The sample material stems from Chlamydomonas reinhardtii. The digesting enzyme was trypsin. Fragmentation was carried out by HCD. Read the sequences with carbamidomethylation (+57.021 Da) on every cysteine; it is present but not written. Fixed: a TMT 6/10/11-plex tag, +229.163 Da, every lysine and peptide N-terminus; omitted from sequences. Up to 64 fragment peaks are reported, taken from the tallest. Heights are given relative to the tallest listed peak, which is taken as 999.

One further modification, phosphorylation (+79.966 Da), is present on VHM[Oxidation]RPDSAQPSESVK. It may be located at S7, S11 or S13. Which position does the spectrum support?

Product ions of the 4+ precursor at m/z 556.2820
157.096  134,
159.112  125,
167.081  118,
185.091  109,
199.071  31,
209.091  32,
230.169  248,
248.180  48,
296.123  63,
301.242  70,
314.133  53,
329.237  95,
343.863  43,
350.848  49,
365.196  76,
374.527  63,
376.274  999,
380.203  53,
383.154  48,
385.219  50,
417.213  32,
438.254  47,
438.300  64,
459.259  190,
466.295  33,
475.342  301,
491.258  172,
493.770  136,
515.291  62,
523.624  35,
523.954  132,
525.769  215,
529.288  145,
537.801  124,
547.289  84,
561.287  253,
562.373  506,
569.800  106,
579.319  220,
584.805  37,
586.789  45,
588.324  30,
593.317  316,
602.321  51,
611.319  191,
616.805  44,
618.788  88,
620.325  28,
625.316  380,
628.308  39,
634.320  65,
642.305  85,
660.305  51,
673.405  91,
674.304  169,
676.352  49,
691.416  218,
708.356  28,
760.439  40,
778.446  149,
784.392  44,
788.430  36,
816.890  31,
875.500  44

The site turns out to be S7: VHM[Oxidation]RPDS[Phospho]AQPSESVK. On the basis of y8++ at 537.801, b9++ at 674.304 and y5+ at 778.446, the site that fits is S7, not S11. y3+ at 562.373, b9++ at 674.304 and y4+ at 691.416 will fit S7 but will not fit S13.

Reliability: almost certain
Matched peaks: 157.096 [internal PS-CO], 167.081 [internal PS-H2O], 185.091 [internal PS], 230.169 [tag ion], 296.123 [internal PSE-H2O], 301.242 [a1+], 314.133 [internal PSE], 329.237 [b1+], 376.274 [y1+], 385.219 [b4++], 438.254 [y6++], 438.300 [a2+], 466.295 [b2+], 475.342 [y2+], 491.258 [b6++], 493.770 [y7-NH3++], 525.769 [b7-H3PO4++], 529.288 [y8-NH3++], 537.801 [y8++], 561.287 [b8-H3PO4++], 562.373 [y3+], 625.316 [b9-H3PO4++], 673.405 [y4-H2O+], 674.304 [b9++], 691.416 [y4+], 760.439 [y5-H2O+], 778.446 [y5+], 875.500 [y6+]